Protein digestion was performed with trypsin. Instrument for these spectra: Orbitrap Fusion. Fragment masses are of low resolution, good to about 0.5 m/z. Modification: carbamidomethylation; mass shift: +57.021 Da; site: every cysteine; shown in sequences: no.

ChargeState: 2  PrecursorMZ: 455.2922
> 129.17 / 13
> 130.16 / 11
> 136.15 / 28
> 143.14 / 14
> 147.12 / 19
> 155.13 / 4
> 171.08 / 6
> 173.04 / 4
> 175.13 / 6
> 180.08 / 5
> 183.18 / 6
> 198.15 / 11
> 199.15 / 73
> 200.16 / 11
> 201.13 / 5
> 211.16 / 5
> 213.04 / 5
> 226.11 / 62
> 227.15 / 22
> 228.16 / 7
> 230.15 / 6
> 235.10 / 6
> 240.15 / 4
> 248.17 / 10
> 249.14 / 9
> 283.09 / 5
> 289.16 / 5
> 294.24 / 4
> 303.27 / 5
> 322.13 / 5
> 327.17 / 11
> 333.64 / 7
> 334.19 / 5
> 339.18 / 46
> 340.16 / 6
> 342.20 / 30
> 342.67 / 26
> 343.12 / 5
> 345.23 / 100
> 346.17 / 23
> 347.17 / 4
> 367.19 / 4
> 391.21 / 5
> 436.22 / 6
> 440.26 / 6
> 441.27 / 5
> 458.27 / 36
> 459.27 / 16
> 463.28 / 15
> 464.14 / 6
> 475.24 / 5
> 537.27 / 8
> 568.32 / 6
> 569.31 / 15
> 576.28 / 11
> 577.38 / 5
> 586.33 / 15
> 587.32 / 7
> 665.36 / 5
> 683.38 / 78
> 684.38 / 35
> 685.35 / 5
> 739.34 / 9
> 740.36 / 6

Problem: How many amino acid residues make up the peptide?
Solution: 8 residues.

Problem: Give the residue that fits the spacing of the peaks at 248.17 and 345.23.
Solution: For a gap of 97.06, the match is proline (P), with residue mass 97.05.

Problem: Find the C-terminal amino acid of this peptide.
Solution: Residue: lysine (K).

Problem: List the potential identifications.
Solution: ILPQLPTK, probability 0.99

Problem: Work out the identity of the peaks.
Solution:
y1-H2O 129.17
y1 147.12
a2 199.15
b2 227.15
y2 248.17
y3-H2O 327.17
y6^2 342.20
y3 345.23
y4-H2O 440.26
y4 458.27
y5-H2O 568.32
y5-NH3 569.31
y5 586.33
y5 13C 587.32
y6-H2O 665.36
y6 683.38
y6 13C 684.38

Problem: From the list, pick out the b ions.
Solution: b2.

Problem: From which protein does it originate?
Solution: inositol-phosphate phosphatase (Tery_4756, Q10VL4), residues 174 to 181.

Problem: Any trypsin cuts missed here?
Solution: It has none.